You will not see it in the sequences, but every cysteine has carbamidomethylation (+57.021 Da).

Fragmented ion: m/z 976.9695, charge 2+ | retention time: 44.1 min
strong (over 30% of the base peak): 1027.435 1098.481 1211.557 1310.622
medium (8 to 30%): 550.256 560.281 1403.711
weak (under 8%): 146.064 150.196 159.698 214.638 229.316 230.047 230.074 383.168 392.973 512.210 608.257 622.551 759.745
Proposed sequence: EGNQTIVLAGQEYGSGSSR (probable, 90%)
Modifications: none
Chemical formula: C80H129N25O32
Monoisotopic mass: 1951.9235 Da
Error: +0.5 ppm
Explained intensity: 76%
Order taken from the database: E1-I6, G10-Y13, G14-R19
Labelled peaks: b_5-H2O = 512.21; y_6 = 550.26; y_10 = 1027.44; y_11 = 1098.48; y_12 = 1211.56; y_13 = 1310.62

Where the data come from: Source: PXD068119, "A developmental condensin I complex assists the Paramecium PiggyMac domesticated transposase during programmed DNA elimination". The biological material was derived from Paramecium tetraurelia. The protease here was trypsin. Instrument of acquisition: timsTOF Pro 2.